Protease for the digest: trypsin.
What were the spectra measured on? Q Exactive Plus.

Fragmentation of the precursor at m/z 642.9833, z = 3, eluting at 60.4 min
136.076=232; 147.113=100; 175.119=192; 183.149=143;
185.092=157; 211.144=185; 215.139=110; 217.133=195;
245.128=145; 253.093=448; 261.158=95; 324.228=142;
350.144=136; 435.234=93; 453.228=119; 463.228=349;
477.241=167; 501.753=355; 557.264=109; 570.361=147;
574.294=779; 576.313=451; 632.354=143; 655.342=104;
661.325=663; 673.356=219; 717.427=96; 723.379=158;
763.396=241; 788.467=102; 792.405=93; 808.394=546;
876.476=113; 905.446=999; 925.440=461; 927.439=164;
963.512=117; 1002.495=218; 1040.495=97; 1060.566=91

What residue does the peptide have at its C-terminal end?
Arginine, written R.

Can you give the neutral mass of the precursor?
1925.928 Da. Working: subtract the proton mass 1.00728 from the m/z, then multiply by 3.

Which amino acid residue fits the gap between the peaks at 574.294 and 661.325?
The observed gap, 87.031, agrees with the residue mass of serine (S), 87.032.

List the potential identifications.
DHPLLFSDPPFSPSTNR, 99%

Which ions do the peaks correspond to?
y1 175.119; int PL-CO 183.149; int SP 185.092; int PL 211.144; int PF-CO 217.133; int PF 245.128; b2 253.093; int LF 261.158; int PLL 324.228; b3 350.144; a4 435.234; y8++ 453.228; b4 463.228; y4 477.241; y9++ 501.753; y5-NH3 557.264; y5 574.294; b5 576.313; y6 661.325; int PLLFSD 673.356; b6 723.379; b7-H2O 792.405; y7 808.394; y8 905.446; b8 925.440; y9 1002.495

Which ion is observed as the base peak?
m/z 905.446 is labelled y8, which refers to the last 8 residues (PFSPSTNR), charge 1+.

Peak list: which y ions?
y1, y4, y5, y6, y7, y8 and y9.

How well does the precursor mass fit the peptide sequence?
Calculated m/z: 642.9830; error: +0.5 ppm.

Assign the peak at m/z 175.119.
m/z 175.119, ion y1, the last residue (R), charge 1+.